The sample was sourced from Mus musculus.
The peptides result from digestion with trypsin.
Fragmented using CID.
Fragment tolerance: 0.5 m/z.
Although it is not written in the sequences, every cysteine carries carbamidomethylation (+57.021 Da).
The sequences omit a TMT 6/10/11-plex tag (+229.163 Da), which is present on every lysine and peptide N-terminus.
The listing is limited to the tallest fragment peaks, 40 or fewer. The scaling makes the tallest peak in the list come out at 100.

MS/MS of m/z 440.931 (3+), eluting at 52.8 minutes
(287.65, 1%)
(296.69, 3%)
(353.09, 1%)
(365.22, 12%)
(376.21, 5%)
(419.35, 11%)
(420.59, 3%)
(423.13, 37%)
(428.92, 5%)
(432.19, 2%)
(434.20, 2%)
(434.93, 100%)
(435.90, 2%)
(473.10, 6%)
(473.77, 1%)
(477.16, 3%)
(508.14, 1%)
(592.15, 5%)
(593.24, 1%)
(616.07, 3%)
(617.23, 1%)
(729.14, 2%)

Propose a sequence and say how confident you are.
TGEVIDTK
How sure: near certain

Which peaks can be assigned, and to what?
296.69 = y3++, 365.22 = b5++, 376.21 = y1, 423.13 = b6++, 434.93 = precursor-H2O+++, 473.10 = b7++, 477.16 = y2, 592.15 = y3, 593.24 = y3 isotope, 616.07 = b4, 617.23 = b4 isotope

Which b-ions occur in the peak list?
b4, b5, b6 and b7.

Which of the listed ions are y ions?
y1, y2 and y3.